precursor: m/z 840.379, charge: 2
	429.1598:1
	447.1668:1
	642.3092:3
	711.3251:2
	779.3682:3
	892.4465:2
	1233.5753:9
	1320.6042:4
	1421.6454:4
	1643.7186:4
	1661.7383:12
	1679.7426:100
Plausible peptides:
* EETSPEDIHGMHAAR | 90%
Modified residues: none
Formula: C68H106N22O26S
Monoisotopic mass: 1678.7369 Da
Explained intensity: 19%
Cleavages seen: 6 of 14
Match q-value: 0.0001
Peak assignments: b4-H2O at 429.1598, b4 at 447.1668, y6 at 642.3092, y13^2 at 711.3251, y7 at 779.3682, y8 at 892.4465, y11 at 1233.5753, y12 at 1320.6042, y13 at 1421.6454

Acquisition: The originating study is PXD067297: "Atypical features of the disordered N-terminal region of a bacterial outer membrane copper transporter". Sample from Caulobacter vibrioides NA1000. Sample conditions: strain: NA1000; medium: PYE. For digestion, trypsin was used. Instrument of acquisition: timsTOF Pro.